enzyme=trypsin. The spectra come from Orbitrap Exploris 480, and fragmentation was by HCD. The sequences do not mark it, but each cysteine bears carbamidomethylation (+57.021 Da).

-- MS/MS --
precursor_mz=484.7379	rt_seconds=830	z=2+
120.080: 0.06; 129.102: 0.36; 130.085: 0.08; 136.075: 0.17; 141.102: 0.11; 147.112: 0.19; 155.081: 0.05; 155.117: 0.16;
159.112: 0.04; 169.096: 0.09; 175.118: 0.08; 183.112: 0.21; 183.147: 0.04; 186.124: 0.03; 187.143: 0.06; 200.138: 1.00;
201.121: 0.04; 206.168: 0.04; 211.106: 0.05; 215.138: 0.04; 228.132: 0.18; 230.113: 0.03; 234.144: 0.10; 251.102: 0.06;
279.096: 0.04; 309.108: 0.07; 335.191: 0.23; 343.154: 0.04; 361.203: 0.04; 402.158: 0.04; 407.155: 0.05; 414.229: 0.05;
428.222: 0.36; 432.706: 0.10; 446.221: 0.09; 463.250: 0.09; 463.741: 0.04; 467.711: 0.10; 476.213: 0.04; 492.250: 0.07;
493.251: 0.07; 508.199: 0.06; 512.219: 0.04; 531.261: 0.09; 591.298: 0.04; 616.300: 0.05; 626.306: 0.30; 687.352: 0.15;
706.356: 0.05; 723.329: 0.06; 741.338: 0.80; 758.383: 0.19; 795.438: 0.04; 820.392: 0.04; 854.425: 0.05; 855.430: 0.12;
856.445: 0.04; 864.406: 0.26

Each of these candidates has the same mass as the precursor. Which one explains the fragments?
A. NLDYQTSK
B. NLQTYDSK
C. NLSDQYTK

The answer is A. Matches among the b and y ions: 8 for A, 5 for B and 4 for C.

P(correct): 0.99
Assignments:
129.102 y1-H2O
130.085 y1-NH3
136.075 imm. Y
147.112 y1
200.138 a2
211.106 b2-NH3
228.132 b2
230.113 internal QT
234.144 y2
251.102 internal DY-CO
279.096 internal DY
335.191 y3
407.155 internal DYQ
446.221 y4-NH3
463.250 y4
508.199 internal DYQT
626.306 y5
723.329 y6-H2O
741.338 y6
854.425 y7